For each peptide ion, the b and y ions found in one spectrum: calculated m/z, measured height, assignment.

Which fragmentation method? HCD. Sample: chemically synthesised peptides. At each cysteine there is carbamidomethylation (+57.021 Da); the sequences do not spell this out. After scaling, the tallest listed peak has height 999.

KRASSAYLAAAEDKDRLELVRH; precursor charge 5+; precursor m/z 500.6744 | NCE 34
```
156.077;999 <y(1)>
265.656;30 <b(5)^2>
301.174;40 <b(6)^2>
382.706;150 <b(7)^2>
427.574;110 <y(10)^3>
439.248;110 <b(8)^2>
443.272;30 <b(4)>
461.783;130 <y(7)^2>
474.767;150 <b(9)^2>
494.267;260 <y(12)^3>
510.285;60 <b(10)^2>
517.946;340 <y(13)^3>
519.296;160 <y(8)^2>
524.330;50 <y(4)>
530.305;40 <b(5)>
541.625;500 <y(14)^3>
579.320;140 <y(15)^3>
583.344;320 <y(9)^2>
601.342;310 <b(6)>
640.857;470 <y(10)^2>
705.378;420 <y(11)^2>
740.897;440 <y(12)^2>
764.405;260 <b(7)>
776.416;440 <y(13)^2>
811.934;350 <y(14)^2>
868.476;40 <y(15)^2>
```

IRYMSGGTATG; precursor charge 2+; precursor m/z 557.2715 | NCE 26
```
177.087;549 <y(2)>
248.124;70 <y(3)>
270.192;50 <b(2)>
433.713;60 <b(8)^2>
469.232;60 <b(9)^2>
519.755;330 <b(10)^2>
564.296;70 <b(4)>
651.328;50 <b(5)>
708.350;30 <b(6)>
765.371;100 <b(7)>
866.419;410 <b(8)>
937.456;999 <b(9)>
```

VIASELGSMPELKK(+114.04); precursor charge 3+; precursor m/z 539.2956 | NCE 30
```
213.160;180 <b(2)>
261.156;140 <y(1)>
284.197;40 <b(3)>
364.719;509 <y(5)^2>
371.229;20 <b(4)>
389.251;120 <y(2)>
430.239;40 <y(6)^2>
500.271;60 <b(5)>
502.335;130 <y(3)>
558.808;30 <y(9)^2>
613.356;40 <b(6)>
623.329;10 <y(10)^2>
631.377;70 <y(4)>
666.845;10 <y(11)^2>
670.377;40 <b(7)>
702.364;40 <y(12)^2>
728.430;999 <y(5)>
757.409;40 <b(8)>
859.471;80 <y(6)>
946.503;60 <y(7)>
1003.524;180 <y(8)>
1116.608;50 <y(9)>
```

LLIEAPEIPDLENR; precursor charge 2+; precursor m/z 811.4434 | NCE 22
```
227.175;160 <b(2)>
289.162;10 <y(2)>
340.259;90 <b(3)>
418.204;10 <y(3)>
469.302;110 <b(4)>
531.289;20 <y(4)>
540.339;330 <b(5)>
541.777;90 <y(9)^2>
577.296;80 <y(10)^2>
641.817;20 <y(11)^2>
698.359;100 <y(12)^2>
743.368;300 <y(6)>
766.435;40 <b(7)>
856.452;40 <y(7)>
879.519;110 <b(8)>
985.495;20 <y(8)>
1082.548;999 <y(9)>
1153.585;190 <y(10)>
1282.627;150 <y(11)>
1395.711;40 <y(12)>
```

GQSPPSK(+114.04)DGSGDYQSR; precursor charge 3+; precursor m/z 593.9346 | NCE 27
```
186.087;250 <b(2)>
262.151;20 <y(2)>
273.119;130 <b(3)>
390.210;20 <y(3)>
456.215;20 <b(8)^2>
553.273;70 <y(4)>
613.773;20 <y(10)^2>
657.289;30 <y(11)^2>
668.300;30 <y(5)>
705.816;320 <y(12)^2>
725.321;90 <y(6)>
754.342;999 <y(13)^2>
797.858;549 <y(14)^2>
812.353;30 <y(7)>
869.375;60 <y(8)>
911.422;10 <b(8)>
984.402;50 <y(9)>
1410.624;40 <y(12)>
```

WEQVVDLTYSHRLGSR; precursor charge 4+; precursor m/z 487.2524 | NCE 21
```
316.129;114 <b(2)>
325.842;86 <y(8)^3>
359.525;143 <y(9)^3>
363.212;29 <y(6)^2>
397.219;228 <y(10)^3>
406.728;228 <y(7)^2>
435.562;114 <y(11)^3>
444.188;114 <b(3)>
468.585;57 <y(12)^3>
488.260;828 <y(8)^2>
501.607;29 <y(13)^3>
538.783;885 <y(9)^2>
543.256;314 <b(4)>
544.294;200 <y(14)^3>
587.308;86 <y(15)^3>
595.325;314 <y(10)^2>
642.325;29 <b(5)>
652.839;999 <y(11)^2>
702.373;171 <y(12)^2>
757.352;228 <b(6)>
870.436;29 <b(7)>
```

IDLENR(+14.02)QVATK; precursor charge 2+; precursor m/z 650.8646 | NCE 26
```
147.113;120 <y(1)>
229.118;40 <b(2)>
248.160;250 <y(2)>
319.198;180 <y(3)>
342.202;20 <b(3)>
415.746;70 <y(7)^2>
442.235;40 <b(7)^2>
471.245;20 <b(4)>
480.267;20 <y(8)^2>
491.769;40 <b(8)^2>
527.288;20 <b(9)^2>
536.809;999 <y(9)^2>
546.325;10 <y(5)>
577.812;50 <b(10)^2>
594.323;140 <y(10)^2>
755.405;10 <b(6)>
830.484;80 <y(7)>
883.463;60 <b(7)>
959.527;50 <y(8)>
982.532;190 <b(8)>
1053.569;300 <b(9)>
1072.611;30 <y(9)>
1154.616;180 <b(10)>
```

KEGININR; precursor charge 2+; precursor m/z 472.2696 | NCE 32
```
175.119;180 <y(1)>
258.145;50 <b(2)>
289.162;40 <y(2)>
385.214;20 <b(7)^2>
402.246;50 <y(3)>
516.289;220 <y(4)>
629.373;80 <y(5)>
655.377;10 <b(6)>
686.394;999 <y(6)>
815.437;949 <y(7)>
```

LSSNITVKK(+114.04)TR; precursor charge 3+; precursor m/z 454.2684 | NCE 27
```
175.119;20 <y(1)>
201.123;60 <b(2)>
276.167;10 <y(2)>
402.198;20 <b(4)>
423.761;40 <y(6)^2>
480.303;50 <y(7)^2>
515.282;20 <b(5)>
518.305;50 <y(3)>
537.325;80 <y(8)^2>
580.841;400 <y(9)^2>
624.357;999 <y(10)^2>
646.399;80 <y(4)>
745.468;40 <y(5)>
846.516;130 <y(6)>
959.600;10 <y(7)>
```

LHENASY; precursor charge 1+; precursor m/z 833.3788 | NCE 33
```
251.150;999 <b(2)>
380.193;569 <b(3)>
494.236;180 <b(4)>
565.273;320 <b(5)>
652.305;110 <b(6)>
720.295;170 <y(6)>
```

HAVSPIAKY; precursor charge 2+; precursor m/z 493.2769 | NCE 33
```
182.081;90 <y(1)>
209.103;999 <b(2)>
246.632;60 <b(5)^2>
303.174;20 <b(6)^2>
308.172;380 <b(3)>
310.176;599 <y(2)>
381.213;220 <y(3)>
395.204;719 <b(4)>
492.257;130 <b(5)>
591.350;180 <y(5)>
605.341;699 <b(6)>
676.378;699 <b(7)>
678.382;100 <y(6)>
777.451;160 <y(7)>
804.473;20 <b(8)>
848.488;170 <y(8)>
```

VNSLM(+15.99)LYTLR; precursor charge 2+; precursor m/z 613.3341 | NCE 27
```
175.119;150 <y(1)>
214.119;659 <b(2)>
288.203;110 <y(2)>
301.151;350 <b(3)>
389.251;410 <y(3)>
406.720;120 <y(6)^2>
414.235;50 <b(4)>
463.262;110 <y(7)^2>
506.778;110 <y(8)^2>
552.314;549 <y(4)>
561.270;60 <b(5)>
563.800;250 <y(9)^2>
665.398;669 <y(5)>
674.354;40 <b(6)>
812.433;999 <y(6)>
837.417;20 <b(7)>
925.518;380 <y(7)>
1012.550;969 <y(8)>
1126.593;160 <y(9)>
```